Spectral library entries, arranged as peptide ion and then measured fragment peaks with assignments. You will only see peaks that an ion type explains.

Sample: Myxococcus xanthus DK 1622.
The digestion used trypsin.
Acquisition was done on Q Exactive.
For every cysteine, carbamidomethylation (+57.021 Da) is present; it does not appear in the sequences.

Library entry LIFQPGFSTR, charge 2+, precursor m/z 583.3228
```text
84.045 <82> <imm. Q-NH3>;
86.097 <999> <imm. L/I>;
101.072 <85> <imm. Q>;
120.081 <471> <imm. F>;
155.082 <29> <internal PG>;
175.119 <172> <y1>;
199.181 <472> <a2>;
227.176 <271> <b2>;
276.134 <164> <internal FQ>;
276.164 <17> <y2>;
332.674 <65> <y6++>;
374.244 <29> <b3>;
387.698 <31> <y7-H2O++>;
567.292 <42> <y5>;
647.320 <33> <y6-NH3>;
664.342 <635> <y6>;
792.401 <71> <y7>;
939.468 <257> <y8>
```
How sure: 99%